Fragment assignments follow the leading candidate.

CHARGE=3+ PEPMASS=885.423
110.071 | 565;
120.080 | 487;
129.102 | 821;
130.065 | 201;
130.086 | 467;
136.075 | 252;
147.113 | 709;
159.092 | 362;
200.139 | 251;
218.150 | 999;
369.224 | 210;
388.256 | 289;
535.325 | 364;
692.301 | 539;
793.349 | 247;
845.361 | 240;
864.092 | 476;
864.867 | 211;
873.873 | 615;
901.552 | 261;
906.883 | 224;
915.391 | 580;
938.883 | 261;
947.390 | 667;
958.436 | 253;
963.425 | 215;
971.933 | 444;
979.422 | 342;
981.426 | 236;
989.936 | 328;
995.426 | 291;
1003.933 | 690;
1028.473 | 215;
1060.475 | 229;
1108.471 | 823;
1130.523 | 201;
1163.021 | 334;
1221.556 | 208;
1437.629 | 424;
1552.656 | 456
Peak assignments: 147.113 y1 +K, 218.150 y2 +A, 388.256 y4 +GI, 535.325 y5 +F, 692.301 b5, 793.349 b6 +T, 979.422 b7 +W, 1108.471 b8 +E, 1221.556 b9 +L, 1437.629 b11 +TD, 1552.656 b12 +D, 845.361 b13^2 +H, 873.873 b14^2 +G, 947.390 b15^2 +M(+15.99), 1003.933 b16^2 +L, 1060.475 b17^2 +I, 129.102 y1-18, 130.086 y1-17, 200.139 y2-18, 901.552 y9-64, 864.867 b14-18^2, 938.883 b15-17^2, 995.426 b16-17^2, 864.092 prec-64^3, 110.071 immonium H, 120.080 immonium F, 136.075 immonium Y, 159.092 immonium W
Putative peptide: QERYDTWELTDDHGM(+15.99)LIFGIAK (confidence 99%)
Chemical formula: C118H176N30O38S | Explained intensity: 78% | Bond coverage: 15 of 21 | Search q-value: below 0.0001 | Observed mass: 2653.247 Da | Order taken from the database: Q1-D5, T10-D11, G19-I20

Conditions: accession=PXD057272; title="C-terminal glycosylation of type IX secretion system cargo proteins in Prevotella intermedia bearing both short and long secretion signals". Source organism: Prevotella intermedia ATCC 25611 = DSM 20706. Proteolytic enzyme: trypsin. Tandem mass spectra were obtained on Orbitrap Fusion Lumos.